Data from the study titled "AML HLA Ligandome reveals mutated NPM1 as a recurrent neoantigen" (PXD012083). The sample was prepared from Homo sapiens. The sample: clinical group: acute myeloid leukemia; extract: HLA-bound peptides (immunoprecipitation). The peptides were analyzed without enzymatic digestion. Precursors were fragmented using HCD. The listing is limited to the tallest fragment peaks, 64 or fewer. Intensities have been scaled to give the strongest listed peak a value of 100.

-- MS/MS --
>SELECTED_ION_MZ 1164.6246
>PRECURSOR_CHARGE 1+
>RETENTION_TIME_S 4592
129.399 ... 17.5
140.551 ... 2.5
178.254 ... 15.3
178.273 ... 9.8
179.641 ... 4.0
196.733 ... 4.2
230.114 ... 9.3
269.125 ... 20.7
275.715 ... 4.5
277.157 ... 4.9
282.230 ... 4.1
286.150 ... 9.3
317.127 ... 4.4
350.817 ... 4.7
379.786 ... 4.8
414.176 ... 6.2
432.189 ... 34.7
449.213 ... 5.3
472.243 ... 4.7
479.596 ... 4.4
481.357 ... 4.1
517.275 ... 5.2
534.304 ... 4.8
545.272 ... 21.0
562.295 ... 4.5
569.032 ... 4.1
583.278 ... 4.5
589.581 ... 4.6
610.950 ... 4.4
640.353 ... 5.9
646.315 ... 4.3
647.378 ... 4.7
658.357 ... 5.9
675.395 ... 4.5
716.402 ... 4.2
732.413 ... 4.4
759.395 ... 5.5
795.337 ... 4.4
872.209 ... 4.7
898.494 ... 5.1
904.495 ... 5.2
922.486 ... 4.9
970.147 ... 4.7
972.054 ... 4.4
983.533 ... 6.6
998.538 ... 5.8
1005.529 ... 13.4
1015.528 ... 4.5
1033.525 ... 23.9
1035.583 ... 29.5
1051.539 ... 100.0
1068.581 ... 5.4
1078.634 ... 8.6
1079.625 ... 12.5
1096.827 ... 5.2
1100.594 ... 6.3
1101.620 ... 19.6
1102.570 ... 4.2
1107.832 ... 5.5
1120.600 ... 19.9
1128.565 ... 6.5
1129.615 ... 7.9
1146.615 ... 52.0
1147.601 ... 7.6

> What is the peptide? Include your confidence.
- ERYLLTQEL, probability 99%

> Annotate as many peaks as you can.
y8 (1035.583) | b2 (286.150) | b3 (449.213) | b4 (562.295) | b5 (675.395) | b7 (904.495) | b8 (1033.525) | y4-H2O (472.243) | b4-NH3 (545.272) | b5-NH3 (658.357) | b6-NH3 (759.395) | b8-H2O (1015.528) | a4 (534.304) | a8 (1005.529) | precursor-H2O (1146.615) | precursor-NH3 (1147.601)

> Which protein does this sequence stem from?
Piezo-type mechanosensitive ion channel component 1 (PIEZO1, Q92508), residues 1546 to 1554.

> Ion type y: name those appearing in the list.
y8.

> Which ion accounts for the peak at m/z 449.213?
The ion observed at m/z 449.213 is b3. It represents the first 3 residues (ERY), charge 1+.

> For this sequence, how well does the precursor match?
Taking 1164.6259 as the calculated m/z, the error equals -1.1 ppm.